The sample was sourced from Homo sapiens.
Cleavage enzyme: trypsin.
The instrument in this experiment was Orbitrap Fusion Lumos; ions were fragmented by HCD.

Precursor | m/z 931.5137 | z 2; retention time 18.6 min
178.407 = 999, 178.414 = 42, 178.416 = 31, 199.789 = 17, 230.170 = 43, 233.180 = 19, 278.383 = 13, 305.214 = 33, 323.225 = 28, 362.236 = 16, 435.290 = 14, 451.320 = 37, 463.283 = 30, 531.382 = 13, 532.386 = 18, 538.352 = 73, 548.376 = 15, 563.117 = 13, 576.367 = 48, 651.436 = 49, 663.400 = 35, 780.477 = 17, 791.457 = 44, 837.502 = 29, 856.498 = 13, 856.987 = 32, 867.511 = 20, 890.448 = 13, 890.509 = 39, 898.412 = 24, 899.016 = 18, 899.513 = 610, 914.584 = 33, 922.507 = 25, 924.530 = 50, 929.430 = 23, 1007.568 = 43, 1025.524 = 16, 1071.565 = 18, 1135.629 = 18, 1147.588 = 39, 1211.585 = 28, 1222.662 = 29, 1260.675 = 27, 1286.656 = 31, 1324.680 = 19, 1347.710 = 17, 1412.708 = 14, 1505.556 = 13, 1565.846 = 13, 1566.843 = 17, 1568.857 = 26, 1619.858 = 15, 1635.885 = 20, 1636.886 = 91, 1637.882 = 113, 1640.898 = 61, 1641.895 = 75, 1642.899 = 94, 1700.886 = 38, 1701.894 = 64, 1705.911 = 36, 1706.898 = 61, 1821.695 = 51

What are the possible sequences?
(tmtpro)-GTLSQM(ox)SGELSK(tmtpro), almost certain

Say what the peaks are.
| m/z | ion |
|---|---|
| 899.513 | prec-64(2+) |
| 538.352 | y2 |
| 924.530 | y6 |
| 651.436 | y3 |
| 576.367 | b3 |
| 791.457 | b5 |
| 1007.568 | y7-64 |
| 1147.588 | b9-64 |
| 451.320 | y1 |
| 663.400 | b4 |
| 305.214 | cleaved tag |
| 1286.656 | y9 |
| 463.283 | b2 |
| 837.502 | y5 |
| 1222.662 | y9-64 |
| 1211.585 | b9 |
| 1260.675 | b10-64 |
| 922.507 | prec-18(2+) |
| 1324.680 | b10 |
| 1071.565 | y7 |
| 1135.629 | y8-64 |
| 1347.710 | b11-64 |
| 780.477 | y4 |
| 1025.524 | b7 |
| 362.236 | b1 |
| 548.376 | a3 |
| 435.290 | a2 |

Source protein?
Histone-lysine N-methyltransferase SETDB1 (SETDB1, Q15047), residues 183 to 194.